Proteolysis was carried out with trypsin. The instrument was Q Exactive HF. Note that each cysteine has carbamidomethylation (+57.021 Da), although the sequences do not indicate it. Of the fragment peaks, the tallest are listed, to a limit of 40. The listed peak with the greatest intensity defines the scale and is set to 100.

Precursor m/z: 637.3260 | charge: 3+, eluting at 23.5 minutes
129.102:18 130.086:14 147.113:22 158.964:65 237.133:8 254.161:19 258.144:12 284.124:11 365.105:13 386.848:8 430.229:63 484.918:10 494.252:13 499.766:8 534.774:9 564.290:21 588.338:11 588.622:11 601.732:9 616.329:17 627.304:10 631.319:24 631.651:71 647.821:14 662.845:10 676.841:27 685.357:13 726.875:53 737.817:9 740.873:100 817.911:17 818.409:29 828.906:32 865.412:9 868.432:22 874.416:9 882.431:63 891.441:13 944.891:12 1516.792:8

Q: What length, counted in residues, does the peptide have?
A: The peptide is 16 residues long.

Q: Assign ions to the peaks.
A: 147.113 [y1]; 430.229 [y4]; 534.774 [y9^2]; 647.821 [y11^2]; 828.906 [y14^2]; 254.161 [b2]; 616.329 [b5]; 499.766 [b8^2]; 564.290 [b9^2]; 676.841 [b11^2]; 740.873 [b12^2]; 817.911 [b14^2]; 882.431 [b15^2]; 129.102 [y1-H2O]; 130.086 [y1-NH3]; 258.144 [y2-H2O]; 237.133 [b2-NH3]; 588.338 [a5]; 631.319 [precursor-H2O^3]; 631.651 [precursor-NH3^3]; 284.124 [internal PGE]; 818.409 [b14^2+i]

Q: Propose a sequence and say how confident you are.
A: PRPQHPEREPQQPGEK [secure]

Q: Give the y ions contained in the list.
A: y1, y4, y9, y11 and y14.

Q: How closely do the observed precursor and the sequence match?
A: Error +0.4 ppm vs. calculated m/z 637.3258.